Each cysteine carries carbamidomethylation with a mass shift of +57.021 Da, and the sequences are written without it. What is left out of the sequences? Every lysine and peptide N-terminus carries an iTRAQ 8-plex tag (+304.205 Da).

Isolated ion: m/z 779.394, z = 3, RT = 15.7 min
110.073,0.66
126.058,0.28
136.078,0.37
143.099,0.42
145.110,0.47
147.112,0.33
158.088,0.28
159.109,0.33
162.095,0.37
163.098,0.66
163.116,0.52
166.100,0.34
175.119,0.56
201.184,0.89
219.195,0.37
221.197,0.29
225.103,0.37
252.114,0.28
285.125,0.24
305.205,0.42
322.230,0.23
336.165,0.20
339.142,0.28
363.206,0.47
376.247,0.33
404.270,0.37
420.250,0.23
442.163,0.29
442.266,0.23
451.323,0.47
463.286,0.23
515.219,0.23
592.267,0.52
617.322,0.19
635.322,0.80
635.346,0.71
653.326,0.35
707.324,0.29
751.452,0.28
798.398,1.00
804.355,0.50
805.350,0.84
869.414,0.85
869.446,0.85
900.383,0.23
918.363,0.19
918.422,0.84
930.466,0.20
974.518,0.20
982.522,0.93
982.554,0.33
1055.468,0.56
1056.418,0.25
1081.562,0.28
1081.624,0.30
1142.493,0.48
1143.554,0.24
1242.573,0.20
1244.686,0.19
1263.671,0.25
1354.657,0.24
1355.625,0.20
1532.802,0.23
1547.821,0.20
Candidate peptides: {"ASGDYAIVISHNPDNDTSR": "99%"}
Modifications: only the fixed ones
Chemical formula: C91[13C]7H154N29[15N]O36
Calculated monoisotopic mass: 2335.1347 Da
Intensity explained: 40%
Backbone bonds with an ion: 13 of 18
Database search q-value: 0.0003
Stretches of unproven order: G3-D4, H11-N12, P13-D14, N15-D16, T17-S18
Peak labels: 110.073 = imm H | 136.078 = imm Y | 175.119 = y1 | 339.142 = internal SHN | 363.206 = y3 | 376.247 = b1 | 442.163 = internal PDND | 463.286 = b2 | 592.267 = y5 | 617.322 = b4-H2O | 635.322 = b4 | 798.398 = b5 | 804.355 = y7 | 869.446 = b6 | 900.383 = y8-H2O | 982.522 = b7 | 1055.468 = y9 | 1081.562 = b8 | 1142.493 = y10 | 1263.671 = b10-H2O | 1354.657 = y12 | 1532.802 = b12

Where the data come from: The sample was prepared from Arachis hypogaea. Experimental condition: run type: fraction series; material: shell; extract: high-pH reversed-phase peptide fraction; itraq channels: mixed treatment conditions. Digestion was done with trypsin. Mass spectrometer: TripleTOF 5600.